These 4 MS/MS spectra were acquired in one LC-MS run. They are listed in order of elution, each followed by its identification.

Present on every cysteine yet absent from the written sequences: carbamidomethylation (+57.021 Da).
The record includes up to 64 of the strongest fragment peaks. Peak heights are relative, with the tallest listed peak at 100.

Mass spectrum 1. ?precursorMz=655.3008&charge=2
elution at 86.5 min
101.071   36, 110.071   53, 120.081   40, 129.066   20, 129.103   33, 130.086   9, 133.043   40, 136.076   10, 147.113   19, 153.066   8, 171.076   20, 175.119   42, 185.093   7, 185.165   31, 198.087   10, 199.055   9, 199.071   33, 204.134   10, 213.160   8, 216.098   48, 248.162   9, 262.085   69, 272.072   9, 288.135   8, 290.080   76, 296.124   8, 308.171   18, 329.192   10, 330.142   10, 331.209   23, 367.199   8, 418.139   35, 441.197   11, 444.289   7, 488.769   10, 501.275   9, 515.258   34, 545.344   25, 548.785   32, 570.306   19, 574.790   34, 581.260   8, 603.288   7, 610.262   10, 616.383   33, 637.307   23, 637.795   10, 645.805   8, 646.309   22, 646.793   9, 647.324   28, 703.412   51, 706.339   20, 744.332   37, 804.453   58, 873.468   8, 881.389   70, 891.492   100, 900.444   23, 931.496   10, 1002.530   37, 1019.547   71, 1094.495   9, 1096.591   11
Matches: {"CEQSTSATLGVR as its M+1 isotope": "strong, 90%"}
PTMs: only the fixed ones | Chemical formula: C51H89N17O21S | Calculated monoisotopic mass: 1307.6140 Da | Source protein: Inositol hexakisphosphate kinase 1 (IP6K1, Q92551) | Taxon: Homo sapiens | Order taken from the database: G10-V11
Annotated peaks: 101.071 -> imm(Q); 133.043 -> a1; 175.119 -> y1; 198.087 -> int. QS-H2O; 216.098 -> int. QS; 262.085 -> a2; 272.072 -> b2-H2O; 290.080 -> b2; 331.209 -> y3; 418.139 -> b3; 444.289 -> y4; 501.275 -> y10-H2O^2; 545.344 -> y5; 574.790 -> y11^2; 616.383 -> y6; 645.805 -> prec-H2O^2; 646.309 -> prec-NH3^2; 703.412 -> y7; 804.453 -> y8; 873.468 -> y9-H2O; 891.492 -> y9; 1002.530 -> y10-NH3; 1019.547 -> y10

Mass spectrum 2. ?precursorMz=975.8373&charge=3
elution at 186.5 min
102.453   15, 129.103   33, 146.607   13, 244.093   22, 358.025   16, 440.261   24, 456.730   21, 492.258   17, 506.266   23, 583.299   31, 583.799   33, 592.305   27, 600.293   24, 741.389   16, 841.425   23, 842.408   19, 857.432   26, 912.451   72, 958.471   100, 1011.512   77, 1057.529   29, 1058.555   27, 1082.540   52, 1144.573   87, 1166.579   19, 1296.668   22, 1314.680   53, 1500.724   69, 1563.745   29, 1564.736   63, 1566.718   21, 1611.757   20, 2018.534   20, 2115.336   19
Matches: {"KQQNVDQAVATLQGEGLSVTGTVCHVGK as its M+1 isotope": "strong, 90%"}
PTMs: only the fixed ones | Chemical formula: C122H206N38O43S | Calculated monoisotopic mass: 2923.4822 Da | Order taken from the database: K1-Q7, G16-L17, G21-V23, H25-K28
Annotated peaks: 129.103 -> y1-H2O; 244.093 -> int. DQ; 440.261 -> y4; 456.730 -> b8^2; 506.266 -> b9^2; 583.299 -> b11-H2O^2; 583.799 -> b11-NH3^2; 592.305 -> b11^2; 600.293 -> y5; 741.389 -> b14^2; 841.425 -> b7; 857.432 -> y8; 912.451 -> b8; 958.471 -> y9; 1011.512 -> b9; 1057.529 -> y10; 1082.540 -> b10; 1144.573 -> y11; 1166.579 -> b11-NH3; 1296.668 -> b12; 1314.680 -> y13; 1500.724 -> y15; 1611.757 -> y16-NH3

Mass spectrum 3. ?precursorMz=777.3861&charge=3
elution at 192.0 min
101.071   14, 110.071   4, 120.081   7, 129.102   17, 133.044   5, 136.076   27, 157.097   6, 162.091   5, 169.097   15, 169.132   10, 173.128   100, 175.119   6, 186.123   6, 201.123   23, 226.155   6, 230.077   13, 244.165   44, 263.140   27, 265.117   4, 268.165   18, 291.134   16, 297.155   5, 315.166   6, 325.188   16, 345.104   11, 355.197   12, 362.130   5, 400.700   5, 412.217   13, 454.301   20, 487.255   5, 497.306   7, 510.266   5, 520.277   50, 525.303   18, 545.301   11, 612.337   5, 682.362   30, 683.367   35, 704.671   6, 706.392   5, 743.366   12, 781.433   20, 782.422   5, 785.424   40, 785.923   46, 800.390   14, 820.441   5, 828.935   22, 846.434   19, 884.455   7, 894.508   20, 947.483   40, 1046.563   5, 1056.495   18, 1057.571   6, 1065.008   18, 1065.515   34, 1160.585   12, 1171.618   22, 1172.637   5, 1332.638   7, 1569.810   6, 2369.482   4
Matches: {"TVNDDQSPSTLNYLVHLQER as its M+1 isotope": "strong, 85%", "TVNDDQ[+0.9840]SPSTLNYLVHLQER": "very weak, 5%"}
PTMs: none | Chemical formula: C99H157N29O36 | Calculated monoisotopic mass: 2328.1346 Da | Source protein: Phosphatidylinositol 4-phosphate 3-kinase C2 domain-containing subunit beta (PIK3C2B, O00750) | Taxon: Homo sapiens | Order taken from the database: D4-Q6, P8-L11, L17-E19
Annotated peaks under the best match: 101.071 -> imm(Q); 110.071 -> imm(H); 136.076 -> imm(Y); 173.128 -> a2; 175.119 -> y1; 201.123 -> b2; 297.155 -> b3-H2O; 315.166 -> b3; 345.104 -> int. NDD; 545.301 -> y4; 682.362 -> y5; 683.367 -> y5 iso1; 743.366 -> y19^3; 781.433 -> y6; 785.424 -> y13^2; 785.923 -> y13^2 iso1; 820.441 -> y14-NH3^2; 828.935 -> y14^2; 884.455 -> y15-NH3^2; 894.508 -> y7; 1056.495 -> y18-NH3^2; 1057.571 -> y8; 1065.008 -> y18^2; 1065.515 -> y18^2 iso1; 1171.618 -> y9; 1569.810 -> y13

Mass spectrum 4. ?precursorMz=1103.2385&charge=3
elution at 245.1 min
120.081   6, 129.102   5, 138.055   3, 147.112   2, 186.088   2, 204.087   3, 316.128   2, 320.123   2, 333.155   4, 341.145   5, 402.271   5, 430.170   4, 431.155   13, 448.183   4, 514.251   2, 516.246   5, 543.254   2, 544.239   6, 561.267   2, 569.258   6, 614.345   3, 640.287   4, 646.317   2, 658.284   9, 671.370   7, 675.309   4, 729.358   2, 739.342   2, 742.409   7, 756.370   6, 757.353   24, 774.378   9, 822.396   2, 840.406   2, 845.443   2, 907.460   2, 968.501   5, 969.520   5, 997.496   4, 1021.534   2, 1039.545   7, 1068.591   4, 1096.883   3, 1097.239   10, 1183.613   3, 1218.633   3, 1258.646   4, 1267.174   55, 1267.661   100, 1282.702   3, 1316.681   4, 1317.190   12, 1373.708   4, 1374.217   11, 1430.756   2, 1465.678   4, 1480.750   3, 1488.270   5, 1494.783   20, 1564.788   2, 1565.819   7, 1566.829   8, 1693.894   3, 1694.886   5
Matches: {"QGFDLNVPGGEIDASLKAPDVDVNIAGPDAALK as its M+1 isotope": "strong, 90%"}
PTMs: none | Chemical formula: C145H232N38O50 | Calculated monoisotopic mass: 3305.6780 Da | Source protein: Neuroblast differentiation-associated protein AHNAK (AHNAK, Q09666) | Taxon: Homo sapiens | Order taken from the database: Q1-G2, G9-L16, P19-D20, N24-I25, P28-D29, A30-L32
Annotated peaks: 120.081 -> imm(F); 129.102 -> y1-H2O; 147.112 -> y1; 186.088 -> b2; 316.128 -> b3-NH3; 320.123 -> int. GFD; 333.155 -> b3; 341.145 -> int. PGGE; 402.271 -> y4; 430.170 -> b4-H2O; 431.155 -> b4-NH3; 448.183 -> b4; 543.254 -> b5-H2O; 544.239 -> b5-NH3; 561.267 -> b5; 569.258 -> int. PGGEID; 614.345 -> y6; 658.284 -> b6-NH3; 671.370 -> y7; 675.309 -> b6; 742.409 -> y8; 756.370 -> b7-H2O; 757.353 -> b7-NH3; 774.378 -> b7; 969.520 -> y10; 1068.591 -> y11; 1096.883 -> prec-H2O^3; 1097.239 -> prec-NH3^3; 1183.613 -> y12; 1218.633 -> y25^2; 1258.646 -> y26-NH3^2; 1267.174 -> y26^2; 1282.702 -> y13; 1316.681 -> y27^2; 1317.190 -> y27^2 iso1; 1373.708 -> y28^2; 1374.217 -> y28^2 iso1; 1494.783 -> y15; 1565.819 -> y16; 1566.829 -> y16 iso1; 1693.894 -> y17; 1694.886 -> y17 iso1

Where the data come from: The sample originates from Homo sapiens. The sample: fraction: 07. Proteins were digested with trypsin. Fragmentation = HCD.